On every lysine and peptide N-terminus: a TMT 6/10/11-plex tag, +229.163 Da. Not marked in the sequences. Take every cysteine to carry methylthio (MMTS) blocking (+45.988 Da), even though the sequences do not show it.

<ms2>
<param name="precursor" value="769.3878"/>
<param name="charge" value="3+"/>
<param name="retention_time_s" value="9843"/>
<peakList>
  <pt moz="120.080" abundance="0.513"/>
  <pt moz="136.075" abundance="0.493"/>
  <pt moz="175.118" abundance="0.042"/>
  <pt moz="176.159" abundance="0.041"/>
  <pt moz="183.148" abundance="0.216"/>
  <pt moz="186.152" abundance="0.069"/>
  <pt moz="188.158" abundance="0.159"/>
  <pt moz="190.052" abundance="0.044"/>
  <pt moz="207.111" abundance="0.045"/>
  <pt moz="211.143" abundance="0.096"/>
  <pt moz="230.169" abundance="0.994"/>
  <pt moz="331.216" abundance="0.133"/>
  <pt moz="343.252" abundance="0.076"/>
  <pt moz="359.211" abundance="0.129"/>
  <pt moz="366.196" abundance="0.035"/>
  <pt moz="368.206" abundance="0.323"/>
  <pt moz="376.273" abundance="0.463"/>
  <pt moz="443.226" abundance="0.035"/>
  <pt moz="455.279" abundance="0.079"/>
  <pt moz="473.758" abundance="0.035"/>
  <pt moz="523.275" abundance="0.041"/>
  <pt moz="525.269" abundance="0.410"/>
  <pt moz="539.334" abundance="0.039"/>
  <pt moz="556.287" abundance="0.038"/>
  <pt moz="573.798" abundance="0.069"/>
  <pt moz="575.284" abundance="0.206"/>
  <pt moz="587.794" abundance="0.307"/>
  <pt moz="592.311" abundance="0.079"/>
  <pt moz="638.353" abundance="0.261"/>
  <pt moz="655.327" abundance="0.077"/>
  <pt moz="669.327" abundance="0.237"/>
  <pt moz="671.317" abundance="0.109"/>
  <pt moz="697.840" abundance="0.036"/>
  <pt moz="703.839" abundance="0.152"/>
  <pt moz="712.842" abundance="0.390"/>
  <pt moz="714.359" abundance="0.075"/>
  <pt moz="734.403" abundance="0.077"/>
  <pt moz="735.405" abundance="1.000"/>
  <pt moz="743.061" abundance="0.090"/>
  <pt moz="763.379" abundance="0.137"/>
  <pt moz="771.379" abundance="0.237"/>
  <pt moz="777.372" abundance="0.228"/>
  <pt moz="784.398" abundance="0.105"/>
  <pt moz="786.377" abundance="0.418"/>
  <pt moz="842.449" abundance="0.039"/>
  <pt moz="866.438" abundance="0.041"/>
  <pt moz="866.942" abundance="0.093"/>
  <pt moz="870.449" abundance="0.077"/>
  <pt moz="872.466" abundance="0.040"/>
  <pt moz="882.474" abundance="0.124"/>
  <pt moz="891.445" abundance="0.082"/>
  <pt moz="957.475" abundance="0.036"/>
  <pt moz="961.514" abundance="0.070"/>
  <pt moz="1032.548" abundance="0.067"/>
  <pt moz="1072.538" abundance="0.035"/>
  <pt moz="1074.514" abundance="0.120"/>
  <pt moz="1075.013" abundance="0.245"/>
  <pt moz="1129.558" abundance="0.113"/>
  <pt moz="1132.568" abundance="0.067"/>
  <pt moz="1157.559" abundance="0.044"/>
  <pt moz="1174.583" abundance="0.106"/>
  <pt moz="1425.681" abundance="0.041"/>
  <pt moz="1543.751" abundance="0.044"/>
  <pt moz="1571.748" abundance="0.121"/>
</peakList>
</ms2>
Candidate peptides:
  ETDRGVSAEYSFPLCK - 0.99
Molecular formula: C95[13C]8H162N22[15N]2O31S2
Calculated monoisotopic mass: 2305.1488 Da
Explained intensity: 79%
Bond coverage: 11 of 15
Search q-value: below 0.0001
Protein match: Sorting and assembly machinery component 50 homolog (Samm50, Q6AXV4)
Residues whose order the peaks leave open: T2-D3, G5-A8
Labelled peaks: 120.080 imm(F) | 136.075 imm(Y) | 183.148 internal PL-CO | 211.143 internal PL | 230.169 cleaved tag | 331.216 a1 | 359.211 b1 | 366.196 b4++ | 368.206 y4++ | 376.273 y1 | 523.275 b8++ | 525.269 y2 | 575.284 b3 | 587.794 b9++ | 638.353 y3 | 669.327 b10++ | 703.839 b11-H2O++ | 712.842 b11++ | 714.359 b4-NH3 | 735.405 y4 | 763.379 p-H2O+++ | 771.379 b5-NH3 | 777.372 b12-H2O++ | 786.377 b12++ | 866.438 y13++ | 870.449 b6-NH3 | 882.474 y5 | 891.445 b14++ | 957.475 b7-NH3 | 1132.568 y7 | 1157.559 b9-NH3 | 1174.583 b9 | 1543.751 a12 | 1571.748 b12
Likely interfering peptide: NPDDITQEEYGEFYK, charge 3, m/z 769.38; its peaks: 539.334 y2 | 556.287 b3 | 671.317 b4 | 784.398 b5 | 872.466 y5

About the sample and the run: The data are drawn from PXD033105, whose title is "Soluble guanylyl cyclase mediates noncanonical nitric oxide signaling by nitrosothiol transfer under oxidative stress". The study covers Mus musculus and Rattus norvegicus. The digestion used trypsin. Mass spectrometer used: Q Exactive HF.